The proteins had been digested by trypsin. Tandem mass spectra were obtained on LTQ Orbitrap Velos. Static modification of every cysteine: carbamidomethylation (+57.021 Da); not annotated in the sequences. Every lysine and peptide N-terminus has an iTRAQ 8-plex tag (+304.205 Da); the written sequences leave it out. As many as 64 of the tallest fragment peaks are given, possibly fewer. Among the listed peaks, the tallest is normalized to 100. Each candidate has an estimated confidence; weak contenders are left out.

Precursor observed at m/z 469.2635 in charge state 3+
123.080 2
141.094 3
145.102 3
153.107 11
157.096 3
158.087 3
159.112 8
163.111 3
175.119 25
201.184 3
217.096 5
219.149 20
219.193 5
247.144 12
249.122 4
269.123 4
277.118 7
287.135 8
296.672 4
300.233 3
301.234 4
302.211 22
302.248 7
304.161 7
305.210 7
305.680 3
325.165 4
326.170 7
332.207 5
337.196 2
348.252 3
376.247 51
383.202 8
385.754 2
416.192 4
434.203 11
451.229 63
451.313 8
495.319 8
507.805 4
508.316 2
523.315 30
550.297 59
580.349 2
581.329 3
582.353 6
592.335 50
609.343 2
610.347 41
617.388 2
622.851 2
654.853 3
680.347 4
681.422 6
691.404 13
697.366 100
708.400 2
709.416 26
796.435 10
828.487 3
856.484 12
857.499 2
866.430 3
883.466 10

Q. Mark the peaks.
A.
175.119	y1+
219.149	internal VF-CO
247.144	internal VF
249.122	internal FE-CO
277.118	internal FE
287.135	y2-NH3+
304.161	y2+
305.210	cleaved tag
348.252	a1+
376.247	b1+
434.203	y3-NH3+
451.229	y3+
495.319	a2+
523.315	b2+
550.297	y4+
582.353	a3+
592.335	b3-H2O+
610.347	b3+
681.422	a4+
691.404	b4-H2O+
697.366	y5+
709.416	b4+
796.435	y6+
828.487	a5+
856.484	b5+
883.466	y7+

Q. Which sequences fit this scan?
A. AFSVFVFER
Reliability: near certain
Also possible: nothing close